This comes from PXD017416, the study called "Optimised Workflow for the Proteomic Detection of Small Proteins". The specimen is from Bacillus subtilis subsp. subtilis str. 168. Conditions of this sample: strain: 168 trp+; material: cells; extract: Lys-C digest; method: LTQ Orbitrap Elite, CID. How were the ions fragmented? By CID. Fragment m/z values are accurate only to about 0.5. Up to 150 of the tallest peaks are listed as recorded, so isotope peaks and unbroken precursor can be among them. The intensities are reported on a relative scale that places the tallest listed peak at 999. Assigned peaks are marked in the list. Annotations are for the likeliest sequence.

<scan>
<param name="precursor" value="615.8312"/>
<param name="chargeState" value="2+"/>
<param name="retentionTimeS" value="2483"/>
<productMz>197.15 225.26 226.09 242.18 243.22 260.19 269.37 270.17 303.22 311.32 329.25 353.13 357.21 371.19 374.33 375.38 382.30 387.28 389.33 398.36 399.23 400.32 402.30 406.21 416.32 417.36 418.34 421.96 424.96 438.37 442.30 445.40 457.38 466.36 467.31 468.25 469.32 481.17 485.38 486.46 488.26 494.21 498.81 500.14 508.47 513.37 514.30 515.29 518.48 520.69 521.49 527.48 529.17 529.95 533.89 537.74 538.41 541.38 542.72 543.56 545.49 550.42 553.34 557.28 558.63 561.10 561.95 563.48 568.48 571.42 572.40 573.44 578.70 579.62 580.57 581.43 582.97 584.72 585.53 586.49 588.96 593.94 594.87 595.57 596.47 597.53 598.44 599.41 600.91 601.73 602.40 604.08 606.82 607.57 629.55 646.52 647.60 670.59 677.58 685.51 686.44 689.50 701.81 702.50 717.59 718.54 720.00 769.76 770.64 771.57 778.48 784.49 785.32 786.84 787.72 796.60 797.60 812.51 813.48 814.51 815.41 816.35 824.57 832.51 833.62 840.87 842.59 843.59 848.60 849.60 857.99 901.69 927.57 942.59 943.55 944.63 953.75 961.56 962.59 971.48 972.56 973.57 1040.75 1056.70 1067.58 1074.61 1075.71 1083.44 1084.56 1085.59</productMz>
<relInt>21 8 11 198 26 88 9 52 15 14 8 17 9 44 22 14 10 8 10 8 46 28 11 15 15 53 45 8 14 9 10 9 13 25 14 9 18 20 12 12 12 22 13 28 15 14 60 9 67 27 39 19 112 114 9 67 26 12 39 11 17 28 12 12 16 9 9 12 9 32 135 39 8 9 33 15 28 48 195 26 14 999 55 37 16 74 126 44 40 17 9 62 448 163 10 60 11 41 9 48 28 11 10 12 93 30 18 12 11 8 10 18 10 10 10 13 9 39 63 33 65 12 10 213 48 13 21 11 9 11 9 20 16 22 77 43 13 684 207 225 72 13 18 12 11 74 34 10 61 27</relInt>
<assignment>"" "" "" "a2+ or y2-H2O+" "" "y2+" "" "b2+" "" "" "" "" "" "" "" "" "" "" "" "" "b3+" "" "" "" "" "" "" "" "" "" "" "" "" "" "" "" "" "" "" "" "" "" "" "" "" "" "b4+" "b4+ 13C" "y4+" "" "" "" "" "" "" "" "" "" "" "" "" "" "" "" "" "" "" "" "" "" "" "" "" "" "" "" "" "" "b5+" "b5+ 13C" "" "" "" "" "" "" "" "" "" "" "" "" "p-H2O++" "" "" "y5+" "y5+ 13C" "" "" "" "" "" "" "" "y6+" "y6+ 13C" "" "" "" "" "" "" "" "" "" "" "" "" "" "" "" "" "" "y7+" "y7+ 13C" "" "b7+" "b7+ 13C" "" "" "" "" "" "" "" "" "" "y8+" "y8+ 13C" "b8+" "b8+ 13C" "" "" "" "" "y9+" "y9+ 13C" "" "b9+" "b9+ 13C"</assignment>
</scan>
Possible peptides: {"(+57.02)-VIEDAKEEIK": "85%", "another sequence or form": "15%"}
Mods: carbamidomethylation on the N-terminus
Molecular formula: C53H91N13O20
Intensity explained: 43%
From protein: Pyruvate dehydrogenase E1 component subunit alpha (pdhA, P21881)
Organism: Bacillus subtilis
Measured neutral mass: 1229.648 Da
Residues the ladder does not order: none